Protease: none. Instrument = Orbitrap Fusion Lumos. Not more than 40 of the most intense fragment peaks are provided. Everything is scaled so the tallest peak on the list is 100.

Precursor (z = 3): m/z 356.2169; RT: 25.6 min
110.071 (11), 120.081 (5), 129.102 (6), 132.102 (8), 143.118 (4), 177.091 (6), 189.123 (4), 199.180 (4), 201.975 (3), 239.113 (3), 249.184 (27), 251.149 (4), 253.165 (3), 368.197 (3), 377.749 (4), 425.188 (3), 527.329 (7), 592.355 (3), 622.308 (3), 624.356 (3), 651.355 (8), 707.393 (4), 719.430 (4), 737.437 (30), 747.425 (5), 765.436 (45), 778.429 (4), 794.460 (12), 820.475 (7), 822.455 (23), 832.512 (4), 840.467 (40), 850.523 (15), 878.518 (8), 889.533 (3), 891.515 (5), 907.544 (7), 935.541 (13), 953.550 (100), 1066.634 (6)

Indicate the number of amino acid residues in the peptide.
The peptide has 9 residues.

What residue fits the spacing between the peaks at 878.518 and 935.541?
Gap: 57.023 | Match: glycine (G) | Residue mass: 57.021

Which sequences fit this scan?
LLREKTHGL 0.95

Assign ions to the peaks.
- H immonium, 110.07
- y1+, 132.10
- y2+, 189.12
- a2+, 199.18
- int. TH, 239.11
- int. LREK, 527.33
- y7-H2O+, 822.46
- y7+, 840.47
- a7+, 850.52
- b7+, 878.52
- a8+, 907.54
- b8+, 935.54
- y8+, 953.55
- parent+, 1066.63

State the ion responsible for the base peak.
m/z 953.550 corresponds to y8+, i.e. the last 8 residues (LREKTHGL), charge 1+.

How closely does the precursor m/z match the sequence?
theoretical_mz=356.2171; error=-0.6 ppm.